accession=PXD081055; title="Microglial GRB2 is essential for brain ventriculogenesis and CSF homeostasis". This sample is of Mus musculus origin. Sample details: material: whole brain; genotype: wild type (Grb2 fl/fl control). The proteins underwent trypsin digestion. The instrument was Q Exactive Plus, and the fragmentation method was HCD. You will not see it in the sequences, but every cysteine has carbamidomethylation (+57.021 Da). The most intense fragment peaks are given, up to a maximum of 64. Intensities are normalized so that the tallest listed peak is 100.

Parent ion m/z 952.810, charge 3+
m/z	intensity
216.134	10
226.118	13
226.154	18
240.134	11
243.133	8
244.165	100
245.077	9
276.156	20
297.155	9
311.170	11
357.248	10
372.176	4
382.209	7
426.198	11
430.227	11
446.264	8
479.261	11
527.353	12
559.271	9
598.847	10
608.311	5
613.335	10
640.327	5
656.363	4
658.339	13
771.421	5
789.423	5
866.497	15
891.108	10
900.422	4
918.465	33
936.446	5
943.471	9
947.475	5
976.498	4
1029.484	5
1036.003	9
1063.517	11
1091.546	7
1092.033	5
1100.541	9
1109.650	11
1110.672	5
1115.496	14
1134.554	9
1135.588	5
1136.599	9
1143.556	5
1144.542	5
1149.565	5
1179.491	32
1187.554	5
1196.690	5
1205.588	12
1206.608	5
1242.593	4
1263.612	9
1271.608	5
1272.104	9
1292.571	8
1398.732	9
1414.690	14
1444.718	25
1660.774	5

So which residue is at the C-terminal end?
K = lysine.

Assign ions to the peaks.
244.165 = y2 +PK; 357.248 = y3 +L; 527.353 = y5 +GL; 771.421 = y7 +ED; 1109.650 = y10 +PLK; 1196.690 = y11 +S; 598.847 = y11^2+; 656.363 = y12^2+ +D; 1398.732 = y13 +S; 1036.003 = y20^2+; 1149.565 = y22^2+ +VQ; 1271.608 = y24^2+ +DE; 430.227 = b4; 559.271 = b5 +E; 658.339 = b6 +V; 1029.484 = b9 +QNE; 1187.554 = b11 +GT; 226.154 = y2-H2O; 1205.588 = y23-NH3^2+; 640.327 = b6-H2O; 1272.104 = y24^2+ 13C

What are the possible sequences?
VSKDEVQNEGTAAESDSPLKEDGLLPK
Confidence: 99%
Other contenders: none found